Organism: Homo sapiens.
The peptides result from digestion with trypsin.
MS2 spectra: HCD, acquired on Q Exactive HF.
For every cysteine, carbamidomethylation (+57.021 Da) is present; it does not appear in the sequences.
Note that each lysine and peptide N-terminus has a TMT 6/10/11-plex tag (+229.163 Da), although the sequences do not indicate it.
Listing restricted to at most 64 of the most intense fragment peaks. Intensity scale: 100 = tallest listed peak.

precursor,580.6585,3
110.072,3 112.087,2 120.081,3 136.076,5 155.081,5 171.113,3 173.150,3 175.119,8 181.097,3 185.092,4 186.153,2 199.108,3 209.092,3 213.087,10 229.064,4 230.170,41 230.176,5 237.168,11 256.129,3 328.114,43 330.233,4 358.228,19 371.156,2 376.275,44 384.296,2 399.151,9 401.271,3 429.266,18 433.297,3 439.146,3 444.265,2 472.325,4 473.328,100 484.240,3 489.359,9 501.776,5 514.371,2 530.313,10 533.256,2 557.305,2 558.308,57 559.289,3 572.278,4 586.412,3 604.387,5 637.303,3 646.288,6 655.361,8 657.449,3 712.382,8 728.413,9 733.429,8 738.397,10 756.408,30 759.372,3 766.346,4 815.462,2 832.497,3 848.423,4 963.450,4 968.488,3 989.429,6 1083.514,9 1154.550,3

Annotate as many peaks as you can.
376.275 [y1 +K], 473.328 [y2 +P], 237.168 [y2(2+)], 586.412 [y3 +L], 657.449 [y4 +A], 358.228 [b1 +Q], 429.266 [b2 +A], 558.308 [b3 +E], 655.361 [b4 +P], 756.408 [b5 +T], 968.488 [b7 +PD], 1083.514 [b8 +D], 1154.550 [b9 +A], 738.397 [b5-18], 330.233 [a1], 401.271 [a2], 530.313 [a3], 728.413 [a5], 171.113 [int(PT-28)], 181.097 [int(PT-18)], 185.092 [int(PD-28)], 199.108 [int(PT)], 213.087 [int(PD)], 328.114 [int(PDD)], 399.151 [int(PDDA)], 230.170 [whole tag]

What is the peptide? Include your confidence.
QAEPTPDDALPK
Chance of being right: 99%
Competing matches: -

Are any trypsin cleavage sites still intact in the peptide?
No site was missed.